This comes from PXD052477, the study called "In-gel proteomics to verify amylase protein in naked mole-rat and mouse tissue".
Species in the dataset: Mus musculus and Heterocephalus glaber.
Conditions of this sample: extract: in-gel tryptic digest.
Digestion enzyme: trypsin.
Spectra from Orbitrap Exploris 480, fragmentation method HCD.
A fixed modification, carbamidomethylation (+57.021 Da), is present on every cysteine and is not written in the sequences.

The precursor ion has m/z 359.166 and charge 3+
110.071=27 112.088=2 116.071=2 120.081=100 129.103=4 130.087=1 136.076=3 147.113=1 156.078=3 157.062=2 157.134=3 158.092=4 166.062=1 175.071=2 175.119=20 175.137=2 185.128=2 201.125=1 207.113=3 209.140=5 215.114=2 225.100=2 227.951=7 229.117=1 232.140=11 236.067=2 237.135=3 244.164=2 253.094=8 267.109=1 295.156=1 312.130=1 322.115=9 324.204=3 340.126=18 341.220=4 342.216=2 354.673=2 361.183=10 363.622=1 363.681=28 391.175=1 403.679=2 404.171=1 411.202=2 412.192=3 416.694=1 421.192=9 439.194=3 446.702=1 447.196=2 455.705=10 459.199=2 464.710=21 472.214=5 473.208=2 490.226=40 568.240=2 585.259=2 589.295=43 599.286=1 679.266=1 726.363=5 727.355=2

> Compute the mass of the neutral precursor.
The calculation (m/z − 1.00728) × 3 returns 1074.476 Da.

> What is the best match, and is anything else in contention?
FSDHVEEGR, 99%

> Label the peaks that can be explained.
110.071 -> Imm-H | 112.088 -> Imm-R-17 | 120.081 -> Imm-F | 158.092 -> y1-17 | 175.119 -> y1 | 201.125 -> int VE-28 | 207.113 -> a2 | 209.140 -> int HV-28 | 215.114 -> y2-17 | 225.100 -> int DH-28 | 229.117 -> int VE | 232.140 -> y2 | 237.135 -> int HV | 253.094 -> int DH | 322.115 -> int SDH-18 | 340.126 -> int SDH | 354.673 -> y6-18(2+) | 361.183 -> y3 | 363.681 -> y6(2+) | 412.192 -> y7-18(2+) | 421.192 -> y7(2+) | 439.194 -> int SDHV | 455.705 -> y8-18(2+) | 464.710 -> y8(2+) | 472.214 -> y4-18 | 490.226 -> y4 | 589.295 -> y5

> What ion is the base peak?
It is Imm-F at m/z 120.081: the immonium ion of phenylalanine.

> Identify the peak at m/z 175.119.
The ion y1 accounts for m/z 175.119: the last residue (R), charge 1+.